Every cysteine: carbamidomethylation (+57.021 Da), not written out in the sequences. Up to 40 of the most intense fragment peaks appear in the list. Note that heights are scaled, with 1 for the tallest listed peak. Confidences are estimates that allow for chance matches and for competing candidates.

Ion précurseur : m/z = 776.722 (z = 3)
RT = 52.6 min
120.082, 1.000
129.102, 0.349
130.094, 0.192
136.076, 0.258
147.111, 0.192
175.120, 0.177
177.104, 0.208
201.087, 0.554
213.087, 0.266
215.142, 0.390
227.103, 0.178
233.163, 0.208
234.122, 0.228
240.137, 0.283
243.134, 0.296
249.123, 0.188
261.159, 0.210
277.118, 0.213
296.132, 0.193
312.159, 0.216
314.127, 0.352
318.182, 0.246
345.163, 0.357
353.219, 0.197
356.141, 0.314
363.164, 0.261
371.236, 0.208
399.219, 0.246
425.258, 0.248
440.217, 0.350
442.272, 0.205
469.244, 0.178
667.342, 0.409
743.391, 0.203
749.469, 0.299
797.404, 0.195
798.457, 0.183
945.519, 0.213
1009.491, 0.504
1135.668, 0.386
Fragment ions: 147.111 is y1, 797.404 is y7, 1009.491 is y9, 363.164 is b3, 129.102 is y1-18, 234.122 is a2, 120.082 is imm F, 136.076 is imm Y
Top hit: NFTLLEICNLTPDTLSGEYK
Assignment confidence: low
Measured neutral mass: 2327.144 Da

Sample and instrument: In terms of species, the sample is from Oryctolagus cuniculus cuniculus. The study asks whether 18 generations of selection for daily growth in a paternal rabbit line changed seminal traits, seminal plasma and sperm proteome, and fertility, comparing two groups re-derived from vitrified embryos. This dataset is the spectral library for spermatozoon membrane proteins, built from a pool of all membrane samples. Sample conditions: strain: paternal line R; material: spermatozoa. Digested with trypsin. Data acquired on TripleTOF 5600.